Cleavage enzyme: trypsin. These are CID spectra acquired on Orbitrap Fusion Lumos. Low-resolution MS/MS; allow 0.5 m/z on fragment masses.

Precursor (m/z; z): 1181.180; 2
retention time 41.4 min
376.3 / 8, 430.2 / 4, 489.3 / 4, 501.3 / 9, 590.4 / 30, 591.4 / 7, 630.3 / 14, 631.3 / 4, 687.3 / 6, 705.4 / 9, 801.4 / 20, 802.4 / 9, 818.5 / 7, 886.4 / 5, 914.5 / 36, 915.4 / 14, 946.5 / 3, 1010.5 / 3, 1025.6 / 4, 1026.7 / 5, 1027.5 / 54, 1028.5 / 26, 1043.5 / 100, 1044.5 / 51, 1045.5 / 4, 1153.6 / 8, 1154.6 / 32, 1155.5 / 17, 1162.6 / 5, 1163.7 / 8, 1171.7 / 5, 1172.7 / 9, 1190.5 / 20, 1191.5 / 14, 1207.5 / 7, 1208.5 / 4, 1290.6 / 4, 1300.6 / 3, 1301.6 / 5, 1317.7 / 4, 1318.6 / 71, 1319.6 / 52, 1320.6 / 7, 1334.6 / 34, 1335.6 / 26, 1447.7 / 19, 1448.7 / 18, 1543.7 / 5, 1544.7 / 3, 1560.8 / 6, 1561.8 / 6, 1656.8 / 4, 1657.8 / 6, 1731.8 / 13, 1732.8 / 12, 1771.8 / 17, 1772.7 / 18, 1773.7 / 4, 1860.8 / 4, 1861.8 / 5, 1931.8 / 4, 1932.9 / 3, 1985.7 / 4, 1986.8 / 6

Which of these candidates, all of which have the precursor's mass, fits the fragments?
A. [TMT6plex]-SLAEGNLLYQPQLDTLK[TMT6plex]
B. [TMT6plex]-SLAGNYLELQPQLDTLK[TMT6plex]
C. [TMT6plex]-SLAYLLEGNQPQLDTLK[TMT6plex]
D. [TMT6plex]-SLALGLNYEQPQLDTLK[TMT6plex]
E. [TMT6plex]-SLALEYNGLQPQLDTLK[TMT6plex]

A
Per candidate, the matched b and y ions number 27 for A, 18 for B, 18 for C, 19 for D and 18 for E.

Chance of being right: 99%
What each peak is: {"376.3": "y1", "430.2": "b2", "489.3": "y2", "501.3": "b3", "590.4": "y3", "591.4": "y3 iso1", "630.3": "b4", "631.3": "b4 iso1", "705.4": "y4", "801.4": "b6 or y5-NH3", "818.5": "y5", "886.4": "a7", "914.5": "b7", "915.4": "b7 iso1", "946.5": "y6", "1010.5": "b8-NH3", "1025.6": "y7-H2O", "1027.5": "b8", "1028.5": "b8 iso1", "1043.5": "y7", "1044.5": "y7 iso1", "1153.6": "y8-H2O", "1154.6": "y8-NH3", "1155.5": "y8-NH3 iso1", "1162.6": "a9", "1171.7": "y8", "1190.5": "b9", "1191.5": "b9 iso1", "1290.6": "a10", "1300.6": "b10-H2O", "1301.6": "b10-NH3", "1317.7": "y9-NH3", "1318.6": "b10", "1319.6": "b10 iso1", "1334.6": "y9", "1335.6": "y9 iso1", "1447.7": "y10", "1448.7": "y10 iso1", "1543.7": "b12", "1544.7": "b12 iso1", "1560.8": "y11", "1561.8": "y11 iso1", "1656.8": "b13", "1657.8": "y12-NH3", "1731.8": "y13", "1732.8": "y13 iso1", "1771.8": "b14", "1772.7": "b14 iso1", "1860.8": "y14", "1861.8": "y14 iso1"}